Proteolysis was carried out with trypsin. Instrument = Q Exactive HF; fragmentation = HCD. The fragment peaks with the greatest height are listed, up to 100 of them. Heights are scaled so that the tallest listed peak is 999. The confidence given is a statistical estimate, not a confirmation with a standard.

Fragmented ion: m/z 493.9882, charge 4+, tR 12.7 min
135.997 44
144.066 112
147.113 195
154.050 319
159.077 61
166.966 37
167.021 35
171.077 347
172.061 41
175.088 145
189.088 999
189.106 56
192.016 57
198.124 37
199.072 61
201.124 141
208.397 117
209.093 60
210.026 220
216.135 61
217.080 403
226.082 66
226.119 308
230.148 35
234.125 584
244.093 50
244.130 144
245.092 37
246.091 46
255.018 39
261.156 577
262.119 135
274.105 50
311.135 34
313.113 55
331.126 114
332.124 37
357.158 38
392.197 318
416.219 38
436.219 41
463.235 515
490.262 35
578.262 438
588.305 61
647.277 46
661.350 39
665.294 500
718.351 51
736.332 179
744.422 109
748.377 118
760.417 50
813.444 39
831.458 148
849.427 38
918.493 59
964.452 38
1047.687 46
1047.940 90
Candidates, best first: {"SENFSSKTKDLASN[+0.9840]AMNK": "very high, 99%"}
Elemental formula: C81H133N23O32S; Calculated monoisotopic mass: 1971.9208 Da; Share of listed intensity explained: 66%; Bond coverage: 12 of 17; Observed mass: 1971.924 Da; Stretches of unproven order: S1-E2, K7-K9, D10-L11
Ions assigned: 147.113 -> y1, 159.077 -> int. AS, 189.088 -> a2, 198.124 -> int. SK-H2O, 199.072 -> b2-H2O, 216.135 -> int. SK, 217.080 -> b2, 226.082 -> int. EN-H2O, 234.125 -> int. NF-CO, 244.093 -> int. EN, 244.130 -> y2-NH3, 246.091 -> int. MN, 261.156 -> y2, 262.119 -> int. NF, 274.105 -> int. ASN[+0.9840], 313.113 -> b3-H2O, 331.126 -> b3, 392.197 -> y3, 463.235 -> y4, 578.262 -> y5, 647.277 -> y6-H2O, 661.350 -> y12 2+, 665.294 -> y6, 736.332 -> y7, 748.377 -> y14 2+, 964.452 -> y9